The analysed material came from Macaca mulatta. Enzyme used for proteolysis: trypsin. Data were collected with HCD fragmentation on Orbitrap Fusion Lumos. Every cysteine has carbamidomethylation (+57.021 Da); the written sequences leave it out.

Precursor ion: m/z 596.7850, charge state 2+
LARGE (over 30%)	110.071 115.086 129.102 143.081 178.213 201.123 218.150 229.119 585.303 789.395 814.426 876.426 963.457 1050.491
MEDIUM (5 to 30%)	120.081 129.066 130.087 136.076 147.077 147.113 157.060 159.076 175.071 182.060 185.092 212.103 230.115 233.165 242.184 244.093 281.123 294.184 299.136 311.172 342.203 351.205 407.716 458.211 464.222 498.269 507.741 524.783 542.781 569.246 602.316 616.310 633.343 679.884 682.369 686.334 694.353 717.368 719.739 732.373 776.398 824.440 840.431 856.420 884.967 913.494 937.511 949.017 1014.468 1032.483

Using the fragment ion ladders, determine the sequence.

Since the precursor at m/z 596.7850 has charge 2+, its neutral mass is 1191.555 Da.

Stepping through the y ions from the C-terminus, beginning from water plus a proton (19.018):
y1 147.113: +128.095 = K
y2 294.184: +147.071 = F
y3 351.205: +57.021 = G
y4 498.269: +147.064 = F
y5 585.303: +87.034 = S
y6 732.373: +147.070 = F
y7 789.395: +57.022 = G
y8 876.426: +87.031 = S
y9 963.457: +87.031 = S
y10 1050.491: +87.034 = S
End of the y ladder to MH+: 142.07 = perhaps A + A

The b series goes from the N-terminus, and its starting value is a proton (1.007):
b2 143.081: +142.074 = perhaps A + A
b3 230.115: +87.034 = S

Partial sequence: [142.074 Da]SSSGFSFGFK.

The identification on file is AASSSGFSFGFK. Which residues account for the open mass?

142.074 Da is AA, whose residues add up to 142.074.
Whole peptide: calculated 1191.556 Da, measured 1191.555.

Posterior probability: 99%
Annotation:
- y1, 147.113
- y2, 294.184
- y3, 351.205
- y4, 498.269
- y5, 585.303
- y6, 732.373
- y7, 789.395
- y8, 876.426
- y9, 963.457
- y10, 1050.491
- b2, 143.081
- b3, 230.115
- y1-H2O, 129.102
- y1-NH3, 130.087
- y10-H2O, 1032.483
- b3-H2O, 212.103
- b4-H2O, 299.136
- a2, 115.086
- internal-SS-CO, 147.077
- internal-SS-H2O, 157.060
- internal-AS, 159.076
- internal-SS, 175.071
- imm(F), 120.081